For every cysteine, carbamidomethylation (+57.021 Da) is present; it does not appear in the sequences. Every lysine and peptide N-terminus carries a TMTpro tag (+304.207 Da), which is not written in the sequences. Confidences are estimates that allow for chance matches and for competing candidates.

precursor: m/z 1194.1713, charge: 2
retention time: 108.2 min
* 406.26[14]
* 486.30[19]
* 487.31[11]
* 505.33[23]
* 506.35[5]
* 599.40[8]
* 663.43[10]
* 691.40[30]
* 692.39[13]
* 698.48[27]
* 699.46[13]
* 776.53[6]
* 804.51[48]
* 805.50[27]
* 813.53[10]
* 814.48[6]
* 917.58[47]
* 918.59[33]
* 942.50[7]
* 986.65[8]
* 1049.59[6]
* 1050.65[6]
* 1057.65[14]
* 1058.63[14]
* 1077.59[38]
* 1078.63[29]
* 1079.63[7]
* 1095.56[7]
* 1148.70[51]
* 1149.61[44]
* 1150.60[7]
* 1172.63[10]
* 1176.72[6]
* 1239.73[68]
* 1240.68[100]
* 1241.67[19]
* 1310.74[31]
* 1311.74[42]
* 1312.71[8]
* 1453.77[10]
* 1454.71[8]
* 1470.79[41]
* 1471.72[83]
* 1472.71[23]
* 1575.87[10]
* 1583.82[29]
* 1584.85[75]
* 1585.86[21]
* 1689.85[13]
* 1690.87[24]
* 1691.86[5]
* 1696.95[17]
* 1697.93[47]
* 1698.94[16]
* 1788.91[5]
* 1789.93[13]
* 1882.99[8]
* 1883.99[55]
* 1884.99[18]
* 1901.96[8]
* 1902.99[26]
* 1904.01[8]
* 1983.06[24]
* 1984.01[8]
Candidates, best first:
1) TVWLLCAPSLEDVLPTIR (prob. 99%)
Chemical formula: C103[13C]7H180N24[15N]2O30S; Theoretical neutral mass: 2386.3255 Da; Explained intensity: 56%; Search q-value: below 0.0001; From protein: DNA polymerase III delta prime subunit (KY5_4368, A0A291QCZ8)
Peak annotations: {"y4": 486.30, "y5 +L": 599.40, "y6 +V": 698.48, "y7 +D": 813.53, "y8 +E": 942.50, "y11 +PSL": 1239.73, "y12 +A": 1310.74, "y13 +C": 1470.79, "y14 +L": 1583.82, "y15 +L": 1696.95, "y16 +W": 1882.99, "b1 +T": 406.26, "b2 +V": 505.33, "b3 +W": 691.40, "b4 +L": 804.51, "b5 +L": 917.58, "b6 +C": 1077.59, "b7 +A": 1148.70, "b12": 1689.85, "b13 +V": 1788.91, "b14 +L": 1901.96, "y13-NH3": 1453.77, "b14-H2O": 1883.99, "a3": 663.43, "a4": 776.53, "a6": 1049.59, "b2 13C": 506.35, "b3 13C": 692.39, "y6 13C": 699.46, "b4 13C": 805.50, "y7 13C": 814.48, "b5 13C": 918.59, "b6 13C": 1078.63, "b7 13C": 1149.61, "y13-NH3 13C": 1454.71, "b14-H2O 13C": 1884.99}

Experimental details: Origin (species): Streptomyces formicae. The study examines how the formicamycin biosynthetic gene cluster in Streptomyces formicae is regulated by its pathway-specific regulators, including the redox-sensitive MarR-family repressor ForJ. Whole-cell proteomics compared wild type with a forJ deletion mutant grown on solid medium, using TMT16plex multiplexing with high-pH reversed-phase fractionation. Sample details: material: whole-cell biomass; medium: SFM agar; time: 5 days growth. Proteins were cut into peptides with trypsin. Acquisition details: instrument Orbitrap Eclipse, fragmentation CID. The fragment scans are low resolution (about ±0.5 m/z).